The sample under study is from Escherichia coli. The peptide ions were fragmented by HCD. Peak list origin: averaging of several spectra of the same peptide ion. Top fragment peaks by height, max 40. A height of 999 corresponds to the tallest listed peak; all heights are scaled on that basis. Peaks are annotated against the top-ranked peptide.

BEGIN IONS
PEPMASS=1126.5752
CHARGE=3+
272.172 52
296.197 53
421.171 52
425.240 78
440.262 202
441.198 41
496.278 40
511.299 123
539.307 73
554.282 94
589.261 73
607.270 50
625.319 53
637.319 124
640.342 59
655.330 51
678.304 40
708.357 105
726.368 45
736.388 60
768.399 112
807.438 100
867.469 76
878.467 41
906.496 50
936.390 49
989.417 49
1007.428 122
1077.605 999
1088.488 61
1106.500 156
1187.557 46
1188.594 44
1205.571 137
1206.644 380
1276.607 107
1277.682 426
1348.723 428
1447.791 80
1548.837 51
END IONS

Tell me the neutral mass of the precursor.
3376.704 Da, i.e. (m/z − 1.00728) × 3.

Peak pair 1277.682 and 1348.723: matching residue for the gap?
The match is alanine (A): gap 71.041, residue mass 71.037.

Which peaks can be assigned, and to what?
y2 at 272.172, y4 at 440.262, y5 at 511.299, y6 at 640.342, y7 at 768.399, y8 at 867.469, y10 at 1077.605, y10²⁺ at 539.307, y11 at 1206.644, y12 at 1277.682, y13 at 1348.723, y14 at 1447.791, y15 at 1548.837, b3 at 421.171, b5 at 607.270, b6 at 678.304, b8 at 936.390, b9 at 1007.428, b10 at 1106.500, b11 at 1205.571, b12 at 1276.607, b5-H2O at 589.261, b9-H2O at 989.417, b10-H2O at 1088.488, b11-H2O at 1187.557, PVV internal at 296.197, PVVE internal at 425.240, PVVEE internal at 554.282, PVVEET internal at 655.330

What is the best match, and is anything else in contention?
{"YEQSVAEEAVVAPVVEETVAAEPIVQEAPAPR": 0.99}

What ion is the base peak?
m/z 1077.605 is y10: the last 10 residues (PIVQEAPAPR), charge 1+.